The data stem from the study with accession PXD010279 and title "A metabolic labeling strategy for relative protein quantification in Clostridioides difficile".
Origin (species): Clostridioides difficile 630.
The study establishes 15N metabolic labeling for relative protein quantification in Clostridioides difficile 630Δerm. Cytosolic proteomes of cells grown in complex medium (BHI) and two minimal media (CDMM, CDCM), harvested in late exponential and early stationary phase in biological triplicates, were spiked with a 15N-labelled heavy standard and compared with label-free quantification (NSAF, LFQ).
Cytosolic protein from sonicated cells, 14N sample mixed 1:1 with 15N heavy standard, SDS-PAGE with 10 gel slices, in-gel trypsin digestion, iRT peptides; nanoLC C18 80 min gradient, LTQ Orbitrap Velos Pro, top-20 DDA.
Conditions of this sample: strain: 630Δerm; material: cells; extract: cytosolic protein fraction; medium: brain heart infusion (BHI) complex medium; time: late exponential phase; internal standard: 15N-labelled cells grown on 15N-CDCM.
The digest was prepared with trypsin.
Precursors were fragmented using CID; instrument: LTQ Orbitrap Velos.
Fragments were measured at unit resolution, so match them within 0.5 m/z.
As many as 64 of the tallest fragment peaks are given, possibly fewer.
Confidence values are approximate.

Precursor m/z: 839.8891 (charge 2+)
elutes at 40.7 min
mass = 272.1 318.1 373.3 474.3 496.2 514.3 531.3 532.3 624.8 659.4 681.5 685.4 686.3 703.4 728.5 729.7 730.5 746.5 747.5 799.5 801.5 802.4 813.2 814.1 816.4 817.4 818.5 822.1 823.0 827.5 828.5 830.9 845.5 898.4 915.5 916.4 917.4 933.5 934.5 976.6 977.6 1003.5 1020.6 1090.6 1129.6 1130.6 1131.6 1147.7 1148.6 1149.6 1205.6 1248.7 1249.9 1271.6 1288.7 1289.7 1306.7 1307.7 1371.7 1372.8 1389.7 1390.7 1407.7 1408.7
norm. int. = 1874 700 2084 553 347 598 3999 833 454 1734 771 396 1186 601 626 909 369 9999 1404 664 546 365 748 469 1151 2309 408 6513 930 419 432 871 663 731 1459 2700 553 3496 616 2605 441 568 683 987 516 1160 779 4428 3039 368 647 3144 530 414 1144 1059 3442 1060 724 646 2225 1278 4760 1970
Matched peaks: y2 (272.1); b3 (318.1); y3 (373.3); y4 (474.3); y5 (531.3); b5 (532.3); y12²⁺ (624.8); y6 (659.4); y13²⁺ (681.5); b7-H2O (685.4); b7-NH3 (686.3); b7 (703.4); y7-H2O (728.5); y7 (746.5); y7 M+1 (747.5); b8-H2O (816.4); b8-NH3 (817.4); b8-NH3 M+1 (818.5); y8-H2O (827.5); y8-NH3 (828.5); parent-H2O²⁺ (830.9); y8 (845.5); b9-H2O (915.5); b9-NH3 (916.4); b9-NH3 M+1 (917.4); b9 (933.5); b9 M+1 (934.5); y9 (976.6); y9 M+1 (977.6); b10-NH3 (1003.5); b10 (1020.6); y10 (1090.6); y11-H2O (1129.6); b11-H2O or y11-NH3 (1130.6); y11 (1147.7); b12 (1205.6); y12 (1248.7); y12 M+1 (1249.9); b13-H2O (1288.7); b13-H2O M+1 (1289.7); b13 (1306.7); b13 M+1 (1307.7); b14-H2O (1389.7); b14-H2O M+1 (1390.7); b14 (1407.7); b14 M+1 (1408.7)
ID: SDDLTGNMVSQGTTPR
Confidence: 0.99
Could also be: nothing close
Calculated mass: 1677.7628 Da